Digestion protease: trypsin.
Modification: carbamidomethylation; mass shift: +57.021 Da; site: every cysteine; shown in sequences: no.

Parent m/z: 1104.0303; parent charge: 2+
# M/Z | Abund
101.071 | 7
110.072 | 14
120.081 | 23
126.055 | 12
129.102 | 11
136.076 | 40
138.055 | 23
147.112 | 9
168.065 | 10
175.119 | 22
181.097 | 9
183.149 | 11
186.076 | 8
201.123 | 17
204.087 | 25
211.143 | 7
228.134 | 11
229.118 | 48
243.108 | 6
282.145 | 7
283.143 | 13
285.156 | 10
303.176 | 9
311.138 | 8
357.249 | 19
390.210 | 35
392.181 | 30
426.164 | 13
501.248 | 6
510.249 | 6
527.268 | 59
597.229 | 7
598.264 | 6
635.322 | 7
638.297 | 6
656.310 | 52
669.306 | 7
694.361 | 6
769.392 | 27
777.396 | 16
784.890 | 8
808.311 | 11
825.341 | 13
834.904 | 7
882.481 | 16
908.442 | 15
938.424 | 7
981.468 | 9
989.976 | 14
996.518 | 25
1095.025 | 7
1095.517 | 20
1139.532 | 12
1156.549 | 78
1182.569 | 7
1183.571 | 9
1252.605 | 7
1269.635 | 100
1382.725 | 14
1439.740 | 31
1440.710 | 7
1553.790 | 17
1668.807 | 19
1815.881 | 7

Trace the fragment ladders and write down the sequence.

With a charge of 2+, the precursor at m/z 1104.0303 amounts to 2206.046 Da as a neutral molecule.

y ions in order from the C-terminus, measured from water plus a proton (19.018):
y1 175.119: +156.101 = R
y2 303.176: +128.057 = Q
y3 390.210: +87.034 = S
y4 527.268: +137.058 = H
y5 656.310: +129.042 = E
y6 769.392: +113.082 = L/I
y7 882.481: +113.089 = L/I
y8 996.518: +114.037 = N
y9 1156.549: +160.031 = C(+57.02)
y10 1269.635: +113.086 = L/I
y11 1382.725: +113.090 = L/I
y12 1439.740: +57.015 = G
y13 1553.790: +114.050 = N
y14 1668.807: +115.017 = D
y15 1815.881: +147.074 = F
From the final y ion to the full peptide (MH+): 391.17 = a stretch that the mass alone does not identify

The b ions, taken from the N-terminus, build up from a proton (1.007):
b2 229.118: +228.111 = perhaps D + L/I, or E + V, or M + P (order unknown)
b3 392.181: +163.063 = Y
b? 825.341: +433.160 = a stretch that the mass alone does not identify
b? 938.424: +113.083 = L/I

These steps get as far as {228.111}YFDNGLLCNLLEHSQR, leaving the gaps open. Mass does not tell L from I, so L stands for either.

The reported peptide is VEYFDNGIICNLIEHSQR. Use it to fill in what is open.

Gap 228.111 -> VE (228.111)
Its calculated mass is 2206.048 Da, and the precursor gives 2206.046.

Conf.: 99%
Assignments: {"Q immonium": 101.071, "H immonium": 110.072, "F immonium": 120.081, "Y immonium": 136.076, "y1": 175.119, "a2": 201.123, "internal-NL": 228.134, "b2": 229.118, "internal-YF-CO": 283.143, "internal-NGI": 285.156, "y2": 303.176, "internal-YF": 311.138, "y3": 390.210, "b3": 392.181, "internal-YFD": 426.164, "internal-IICN": 501.248, "y4": 527.268, "y10^2+": 635.322, "y5-H2O": 638.297, "y5": 656.310, "y6": 769.392, "y13^2+": 777.396, "b7-NH3": 808.311, "b7": 825.341, "y14^2+": 834.904, "y7": 882.481, "y15^2+": 908.442, "b8": 938.424, "y16-NH3^2+": 981.468, "y16^2+": 989.976, "y8": 996.518, "prec-H2O^2+": 1095.025, "prec-NH3^2+": 1095.517, "y9-NH3": 1139.532, "y9": 1156.549, "y10-NH3": 1252.605, "y10": 1269.635, "y11": 1382.725, "y12": 1439.740, "y13": 1553.790, "y14": 1668.807, "y15": 1815.881}